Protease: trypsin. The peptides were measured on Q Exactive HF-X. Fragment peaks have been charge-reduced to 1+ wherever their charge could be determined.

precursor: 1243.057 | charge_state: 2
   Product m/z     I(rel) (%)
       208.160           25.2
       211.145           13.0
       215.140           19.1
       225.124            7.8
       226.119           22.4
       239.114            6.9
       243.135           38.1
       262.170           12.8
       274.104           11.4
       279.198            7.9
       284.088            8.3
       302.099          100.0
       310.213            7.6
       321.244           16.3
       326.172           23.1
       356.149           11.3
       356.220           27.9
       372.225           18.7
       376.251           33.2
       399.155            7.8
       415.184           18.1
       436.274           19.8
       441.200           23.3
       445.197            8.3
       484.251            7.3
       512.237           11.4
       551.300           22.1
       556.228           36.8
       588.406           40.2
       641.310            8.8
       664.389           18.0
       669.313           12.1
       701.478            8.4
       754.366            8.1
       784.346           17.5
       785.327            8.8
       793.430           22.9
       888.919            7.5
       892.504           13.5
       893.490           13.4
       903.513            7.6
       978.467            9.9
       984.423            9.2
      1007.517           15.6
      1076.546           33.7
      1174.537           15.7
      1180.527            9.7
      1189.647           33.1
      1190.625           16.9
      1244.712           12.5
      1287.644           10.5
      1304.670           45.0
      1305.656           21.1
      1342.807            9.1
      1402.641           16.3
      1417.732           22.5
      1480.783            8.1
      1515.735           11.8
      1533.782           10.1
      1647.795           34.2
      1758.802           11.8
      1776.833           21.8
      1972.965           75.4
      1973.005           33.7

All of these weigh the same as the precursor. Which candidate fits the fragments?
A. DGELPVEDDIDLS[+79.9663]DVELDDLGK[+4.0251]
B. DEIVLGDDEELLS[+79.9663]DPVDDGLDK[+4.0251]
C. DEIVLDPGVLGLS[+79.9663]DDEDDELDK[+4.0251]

Chosen: A (DGELPVEDDIDLS[+79.9663]DVELDDLGK[+4.0251]). b and y ions with a match: 14 for A, 2 for B and 0 for C.

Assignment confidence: almost certain
Peak labels: 208.160 y2, 211.145 internal LP, 215.140 internal EL-28, 225.124 internal EL-18, 243.135 internal EL, 274.104 a3, 284.088 b3-18, 302.099 b3, 310.213 internal LPV, 321.244 y3, 326.172 internal PVE, 415.184 b4, 436.274 y4, 441.200 internal PVED, 512.237 b5, 551.300 y5, 556.228 internal PVEDD, 664.389 y6, 669.313 internal PVEDDI, 793.430 y7, 888.919 y16-98(2+), 892.504 y8, 1007.517 y9, 1076.546 y10-98, 1174.537 y10, 1180.527 b11-18, 1189.647 y11-98, 1304.670 y12-98, 1402.641 y12, 1417.732 y13-98, 1515.735 y13, 1647.795 y15-98, 1776.833 y16-98, 1972.965 y18-98